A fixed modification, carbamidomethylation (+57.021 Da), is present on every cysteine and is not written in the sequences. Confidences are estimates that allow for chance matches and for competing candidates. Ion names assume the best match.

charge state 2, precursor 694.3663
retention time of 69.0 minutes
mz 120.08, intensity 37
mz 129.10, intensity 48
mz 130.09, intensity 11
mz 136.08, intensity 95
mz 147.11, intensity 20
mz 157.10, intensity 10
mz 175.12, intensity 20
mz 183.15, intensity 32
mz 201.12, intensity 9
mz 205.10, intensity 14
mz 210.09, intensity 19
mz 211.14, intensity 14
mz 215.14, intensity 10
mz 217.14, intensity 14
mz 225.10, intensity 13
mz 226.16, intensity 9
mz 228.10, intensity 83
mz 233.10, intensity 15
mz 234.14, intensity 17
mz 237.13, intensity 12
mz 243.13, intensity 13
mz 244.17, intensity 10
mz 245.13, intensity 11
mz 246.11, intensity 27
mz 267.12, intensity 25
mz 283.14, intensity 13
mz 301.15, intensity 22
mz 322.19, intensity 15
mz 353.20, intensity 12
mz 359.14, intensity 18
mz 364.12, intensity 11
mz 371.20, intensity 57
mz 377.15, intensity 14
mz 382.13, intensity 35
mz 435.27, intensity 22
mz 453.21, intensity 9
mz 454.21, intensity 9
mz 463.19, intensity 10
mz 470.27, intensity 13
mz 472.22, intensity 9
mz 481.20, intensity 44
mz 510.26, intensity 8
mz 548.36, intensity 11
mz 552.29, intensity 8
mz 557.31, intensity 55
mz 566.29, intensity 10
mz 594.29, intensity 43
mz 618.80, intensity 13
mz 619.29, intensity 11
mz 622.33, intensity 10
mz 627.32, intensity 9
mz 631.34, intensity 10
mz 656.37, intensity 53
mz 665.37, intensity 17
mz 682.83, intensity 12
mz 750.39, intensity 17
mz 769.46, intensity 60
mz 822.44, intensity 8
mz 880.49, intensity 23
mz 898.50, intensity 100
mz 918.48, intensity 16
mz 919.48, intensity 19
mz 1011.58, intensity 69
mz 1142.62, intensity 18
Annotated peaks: 129.10 y1-H2O | 130.09 y1-NH3 | 147.11 y1 | 205.10 int. TM-CO | 215.14 int. LE-CO | 217.14 int. ML-CO | 225.10 int. HS | 228.10 b3-H2O | 233.10 int. TM | 234.14 y2 | 237.13 int. VH | 243.13 int. LE | 245.13 int. ML | 246.11 b3 | 353.20 y3-H2O | 359.14 b4-H2O | 371.20 y3 | 377.15 b4 | 470.27 y4 | 472.22 b5-H2O | 557.31 y5 | 622.33 y11++ | 656.37 y6 | 769.46 y7 | 880.49 y8-H2O | 898.50 y8 | 1011.58 y9 | 1142.62 y10
Shortlist:
  GSTMLELVSVHSK, secure, 99%
Modified residues: none | Theoretical neutral mass: 1386.7177 Da | Precursor mass error: +0.2 ppm | Intensity explained: 55% | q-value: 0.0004 | Peptide ends: one end was not made by the enzyme

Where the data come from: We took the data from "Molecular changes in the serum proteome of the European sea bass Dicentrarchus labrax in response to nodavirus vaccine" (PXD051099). The origin of the sample is Dicentrarchus labrax. Sample details: material: blood serum. Digest: trypsin. Instrument: Orbitrap Exploris 480.